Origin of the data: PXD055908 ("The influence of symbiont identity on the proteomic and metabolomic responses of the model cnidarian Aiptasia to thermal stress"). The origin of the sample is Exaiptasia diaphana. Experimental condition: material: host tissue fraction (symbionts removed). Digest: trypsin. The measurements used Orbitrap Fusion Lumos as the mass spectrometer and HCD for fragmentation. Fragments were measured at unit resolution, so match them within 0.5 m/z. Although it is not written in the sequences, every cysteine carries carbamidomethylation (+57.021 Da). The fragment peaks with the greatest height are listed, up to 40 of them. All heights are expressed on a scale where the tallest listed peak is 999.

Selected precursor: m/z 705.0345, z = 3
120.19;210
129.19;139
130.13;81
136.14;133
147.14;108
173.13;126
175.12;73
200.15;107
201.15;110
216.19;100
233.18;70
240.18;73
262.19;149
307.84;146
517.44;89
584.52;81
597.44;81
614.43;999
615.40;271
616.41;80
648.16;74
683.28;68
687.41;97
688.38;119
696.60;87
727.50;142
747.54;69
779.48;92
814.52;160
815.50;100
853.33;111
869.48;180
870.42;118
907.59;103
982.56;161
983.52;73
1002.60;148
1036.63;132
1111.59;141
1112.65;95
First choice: LFAVHDADLESTSLPTQIR
Match probability: 99%
Modifications: none | Precursor error: -1.6 ppm | Cleavages seen: 10 of 18 | Source protein: Protein transport protein Sec24C-like (A0A913YJW9) | Protein positions: 917-935 | Precursor neutral mass: 2112.082 Da | Residues whose order the peaks leave open: L1-V4, H5-D6, A7-D8, S11-T12, T16-I18
Assigned peaks: [(120.19, "immonium F"), (175.12, "y1"), (216.19, "b4++"), (233.18, "a2"), (307.84, "y5++"), (517.44, "y4"), (597.44, "y5-NH3"), (614.43, "y5"), (615.40, "y5 13C"), (683.28, "b6"), (727.50, "y6"), (814.52, "y7"), (815.50, "y7 13C"), (869.48, "b8"), (870.42, "b8 13C"), (982.56, "b9"), (983.52, "b9 13C"), (1002.60, "y9"), (1111.59, "b10"), (1112.65, "b10 13C")]